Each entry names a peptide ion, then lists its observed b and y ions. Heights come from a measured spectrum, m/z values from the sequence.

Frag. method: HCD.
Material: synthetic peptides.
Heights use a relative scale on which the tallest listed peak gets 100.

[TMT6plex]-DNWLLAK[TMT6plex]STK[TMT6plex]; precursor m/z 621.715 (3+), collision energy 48
459.240/100 b2
345.197/96 b1
645.319/86 b3
758.403/64 b4
564.355/53 y3
376.276/47 y1
871.488/30 b5
477.323/24 y2
942.525/13 b6
553.371/6 y6(2+)
992.650/6 y5
461.310/5 y4(2+)
496.829/4 y5(2+)
609.913/3 y7(2+)
921.613/3 y4

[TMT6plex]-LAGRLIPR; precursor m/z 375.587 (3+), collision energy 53
175.119/100 y1
272.172/54 y2
343.254/53 b1
314.211/31 b4(2+)
414.291/24 b2
471.313/16 b3
385.256/7 y3
356.235/6 y6(2+)
498.340/6 y4
193.132/3 y3(2+)
391.753/1 y7(2+)

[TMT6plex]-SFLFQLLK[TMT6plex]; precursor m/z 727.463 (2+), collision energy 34
376.276/100 y1
577.355/81 b3
489.360/64 y2
464.271/60 b2
852.482/55 b5
877.571/53 y5
602.444/52 y3
724.423/52 b4
317.202/50 b1
730.502/47 y4
965.566/36 b6
1078.650/28 b7
990.655/23 y6
1137.723/18 y7

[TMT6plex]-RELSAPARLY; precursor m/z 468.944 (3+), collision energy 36
619.356/100 y5
393.737/38 b5(2+)
310.182/27 y5(2+)
477.782/27 b7(2+)
522.303/25 y4
777.425/25 y7
690.393/24 y6
258.161/14 b2(2+)
442.264/14 b6(2+)
890.509/14 y8
182.081/13 y1
358.219/12 b4(2+)
193.639/11 b1(2+)
786.467/11 b5
715.430/7 b4
1019.552/7 y9
451.266/6 y3
295.165/5 y2
314.703/5 b3(2+)
612.375/5 b9(2+)
954.557/4 b7
515.314/3 b2

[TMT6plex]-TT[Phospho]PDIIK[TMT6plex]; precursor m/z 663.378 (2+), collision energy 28
814.524/100 y5
512.232/43 b2
376.276/18 y1
602.444/17 y3
489.360/7 y2
331.218/6 b1
724.312/6 b4
717.471/1 y4
837.396/1 b5
950.480/1 b6

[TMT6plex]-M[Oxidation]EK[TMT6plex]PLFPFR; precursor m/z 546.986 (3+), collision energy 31
175.119/100 y1
610.859/84 b6(2+)
732.920/42 b8(2+)
631.877/35 y8(2+)
432.257/33 b3(2+)
567.355/33 y7(2+)
776.445/33 y6
537.325/28 b5(2+)
419.240/12 y3
659.386/9 b7(2+)
506.248/7 b2
566.309/7 y4
377.206/5 b1
480.783/2 b4(2+)
679.393/2 y5
863.506/2 b3

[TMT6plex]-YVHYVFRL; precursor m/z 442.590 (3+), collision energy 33
492.302/100 b2
697.403/49 y5
393.234/48 b1
534.340/44 y4
315.184/33 b3(2+)
629.361/25 b3
435.271/23 y3
396.716/7 b4(2+)
417.735/6 y6(2+)
446.250/3 b5(2+)
834.462/3 y6
132.102/2 y1
288.203/2 y2

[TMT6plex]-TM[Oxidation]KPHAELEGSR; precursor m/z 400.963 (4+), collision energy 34
319.172/100 y3
520.773/71 b7(2+)
448.215/44 y4
175.119/43 y1
456.252/30 b6(2+)
420.734/21 b5(2+)
449.723/18 y8(2+)
262.151/16 y2
761.379/15 y7
606.348/12 b3
561.299/10 y5
577.315/10 b8(2+)
690.342/9 y6
303.678/7 b3(2+)
498.249/7 y9(2+)
347.518/5 b7(3+)
562.296/3 y10(2+)
160.090/2 y3(2+)
280.825/2 b5(3+)

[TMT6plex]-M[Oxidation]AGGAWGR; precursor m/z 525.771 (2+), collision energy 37
674.337/100 y7
175.119/80 y1
603.300/43 y6
633.323/37 b5
377.206/12 b1
546.278/11 y5
232.140/10 y2
819.402/10 b6
562.286/8 b4
448.243/6 b2
489.257/6 y4
418.220/5 y3

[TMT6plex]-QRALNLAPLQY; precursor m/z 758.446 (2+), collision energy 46
406.751/100 b5(2+)
812.494/97 b5
182.081/34 y1
463.293/33 b6(2+)
925.578/28 b6
996.615/24 b7
358.229/22 b1
498.811/20 b7(2+)
514.330/16 b2
698.451/12 b4
310.140/7 y2
585.367/7 b3
547.338/5 b8(2+)